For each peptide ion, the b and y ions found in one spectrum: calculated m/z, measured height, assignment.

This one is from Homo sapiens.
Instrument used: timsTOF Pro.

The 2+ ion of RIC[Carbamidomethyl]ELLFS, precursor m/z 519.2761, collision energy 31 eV
253.118 (rel. 435) "y2"
270.192 (rel. 856) "b2"
430.223 (rel. 378) "b3"
559.266 (rel. 411) "b4"
672.350 (rel. 1000) "b5"
785.434 (rel. 603) "b6"
932.502 (rel. 316) "b7"

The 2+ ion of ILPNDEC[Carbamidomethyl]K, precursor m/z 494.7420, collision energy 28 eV
307.143 (rel. 322) "y2"
551.213 (rel. 252) "y4"
665.256 (rel. 741) "y5"
762.309 (rel. 1000) "y6"
875.393 (rel. 292) "y7"

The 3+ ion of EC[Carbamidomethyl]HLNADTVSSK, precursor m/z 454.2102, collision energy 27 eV
321.177 (rel. 402) "y3"
420.245 (rel. 757) "y4"
427.139 (rel. 897) "b3"
521.293 (rel. 766) "y5"
540.224 (rel. 832) "b4"
636.320 (rel. 710) "y6"
654.266 (rel. 804) "b5"
707.357 (rel. 1000) "y7"
725.304 (rel. 738) "b6"
840.331 (rel. 402) "b7"

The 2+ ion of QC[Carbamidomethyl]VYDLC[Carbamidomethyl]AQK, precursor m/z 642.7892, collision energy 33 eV
289.096 (rel. 266) "b2"
346.208 (rel. 305) "y3"
388.165 (rel. 395) "b3"
506.239 (rel. 813) "y4"
551.228 (rel. 174) "b4"
619.323 (rel. 321) "y5"
666.255 (rel. 218) "b5"
734.350 (rel. 255) "y6"
897.413 (rel. 1000) "y7"
996.482 (rel. 158) "y8"
1138.466 (rel. 113) "b9"
1156.513 (rel. 87) "y9"

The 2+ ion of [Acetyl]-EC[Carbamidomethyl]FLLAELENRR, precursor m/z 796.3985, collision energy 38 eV
331.220 (rel. 532) "y2"
574.306 (rel. 70) "y4"
592.244 (rel. 703) "b4"
687.390 (rel. 1000) "y5"
1018.491 (rel. 835) "b8"

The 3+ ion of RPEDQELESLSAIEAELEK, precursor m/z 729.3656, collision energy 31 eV
495.261 (rel. 500) "y9++"
498.231 (rel. 407) "b4"
499.233 (rel. 860) "b8++"
518.282 (rel. 160) "y4"
542.749 (rel. 573) "b9++"
589.319 (rel. 380) "y5"
642.807 (rel. 613) "b11++"
678.326 (rel. 840) "b12++"
718.362 (rel. 200) "y6"
734.868 (rel. 693) "b13++"
755.332 (rel. 440) "b6"
831.446 (rel. 480) "y7"
834.907 (rel. 733) "b15++"
868.416 (rel. 1000) "b7"
902.483 (rel. 433) "y8"
989.515 (rel. 987) "y9"
997.458 (rel. 420) "b8"
1084.491 (rel. 160) "b9"
1189.631 (rel. 407) "y11"
1197.575 (rel. 633) "b10"
1284.607 (rel. 260) "b11"
1318.674 (rel. 147) "y12"
1355.644 (rel. 473) "b12"

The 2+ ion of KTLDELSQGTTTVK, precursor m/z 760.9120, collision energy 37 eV
347.229 (rel. 826) "y3"
458.261 (rel. 558) "b4"
606.346 (rel. 333) "y6"
700.388 (rel. 384) "b6"
787.420 (rel. 464) "b7"
821.436 (rel. 1000) "y8"
934.520 (rel. 326) "y9"
1178.590 (rel. 355) "y11"
1291.674 (rel. 384) "y12"
1392.722 (rel. 377) "y13"

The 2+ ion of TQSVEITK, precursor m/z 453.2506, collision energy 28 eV
248.160 (rel. 252) "y2"
317.146 (rel. 307) "b3"
361.245 (rel. 544) "y3"
416.214 (rel. 237) "b4"
490.287 (rel. 270) "y4"
589.356 (rel. 248) "y5"
676.388 (rel. 1000) "y6"
804.446 (rel. 120) "y7"

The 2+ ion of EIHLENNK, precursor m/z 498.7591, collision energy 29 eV
375.199 (rel. 444) "y3"
380.193 (rel. 484) "b3"
493.277 (rel. 244) "b4"
504.241 (rel. 508) "y4"
617.325 (rel. 668) "y5"
622.320 (rel. 244) "b5"
736.362 (rel. 400) "b6"
754.384 (rel. 1000) "y6"
850.405 (rel. 272) "b7"